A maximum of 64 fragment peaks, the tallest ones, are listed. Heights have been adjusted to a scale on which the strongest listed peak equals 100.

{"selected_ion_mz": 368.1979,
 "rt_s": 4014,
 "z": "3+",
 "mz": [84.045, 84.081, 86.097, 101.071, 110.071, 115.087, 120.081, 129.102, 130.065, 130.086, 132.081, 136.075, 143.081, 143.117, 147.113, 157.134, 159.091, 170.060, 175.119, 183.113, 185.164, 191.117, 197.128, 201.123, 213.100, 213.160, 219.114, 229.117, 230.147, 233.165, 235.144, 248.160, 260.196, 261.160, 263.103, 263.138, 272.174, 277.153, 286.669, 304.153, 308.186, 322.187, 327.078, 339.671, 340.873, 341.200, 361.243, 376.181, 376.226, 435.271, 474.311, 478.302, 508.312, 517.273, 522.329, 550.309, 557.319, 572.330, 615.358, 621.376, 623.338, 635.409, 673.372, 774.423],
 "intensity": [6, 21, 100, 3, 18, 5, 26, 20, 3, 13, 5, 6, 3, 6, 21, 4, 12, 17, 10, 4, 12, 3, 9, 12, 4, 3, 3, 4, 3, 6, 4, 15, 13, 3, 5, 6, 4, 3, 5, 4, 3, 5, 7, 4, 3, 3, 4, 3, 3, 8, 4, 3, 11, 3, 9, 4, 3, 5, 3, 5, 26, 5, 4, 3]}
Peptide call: WAATTHIFR
Reliability: 90%
Modifications: none
Molecular formula: C52H75N15O12
Monoisotopic mass: 1101.5720 Da
Mass error: -0.1 ppm
Explained intensity: 35%
Backbone bonds with an ion: 6 of 8
Protein: Ceramide synthase 1 (Cers1, P27545)
Position in protein: 75-83
Protein's organism: Mus musculus
Neutral mass: 1101.572 Da
Peak identities:
86.097,immonium L/I
120.081,immonium F
110.071,immonium H
159.091,immonium W
175.119,y1
435.271,y3
572.330,y4
286.669,y4++
322.187,y2
673.372,y5
774.423,y6

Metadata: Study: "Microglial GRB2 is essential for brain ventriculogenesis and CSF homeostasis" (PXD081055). Sample organism: Mus musculus. Sample details: material: whole brain; genotype: wild type (Grb2 fl/fl control). Proteolysis was carried out with trypsin. Instrument used: Q Exactive Plus. Fragmentation used: HCD.